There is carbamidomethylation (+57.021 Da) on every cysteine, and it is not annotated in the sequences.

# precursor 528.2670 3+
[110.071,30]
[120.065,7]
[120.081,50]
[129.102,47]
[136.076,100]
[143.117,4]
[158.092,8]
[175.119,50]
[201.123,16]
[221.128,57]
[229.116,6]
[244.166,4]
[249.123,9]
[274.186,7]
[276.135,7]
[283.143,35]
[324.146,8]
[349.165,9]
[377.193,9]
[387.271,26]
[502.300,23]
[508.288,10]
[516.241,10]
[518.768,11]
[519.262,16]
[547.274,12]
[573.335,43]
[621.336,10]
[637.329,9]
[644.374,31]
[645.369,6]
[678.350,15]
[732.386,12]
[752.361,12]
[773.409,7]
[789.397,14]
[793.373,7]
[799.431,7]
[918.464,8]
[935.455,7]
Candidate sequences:
  YFKQDQEAADLVR [0.99]
Mods: none; Chemical formula: C70H107N19O23; Calculated mass: 1581.7787 Da; Mass error: +0.3 ppm; Cleavages seen: 7 of 12; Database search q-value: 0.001; Termini: one end was not made by the enzyme
Assigned peaks: 120.081 immonium F | 136.076 immonium Y | 158.092 y1-NH3 | 175.119 y1 | 201.123 internal-DL-CO | 229.116 internal-DL | 274.186 y2 | 283.143 a2 | 387.271 y3 | 502.300 y4 | 573.335 y5 | 644.374 y6 | 773.409 y7

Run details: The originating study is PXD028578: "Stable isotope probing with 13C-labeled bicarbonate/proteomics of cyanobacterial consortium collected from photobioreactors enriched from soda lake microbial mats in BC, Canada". The sample analysed here came from Phormidium sp. OSCR. Sample conditions: material: cell pellet; treatment: 13C-bicarbonate (2% 13C); setting: stirred photobioreactor, 16:8 h light:dark. Proteolytic enzyme: trypsin. Peptides were fragmented with HCD and the spectra were recorded on Q Exactive.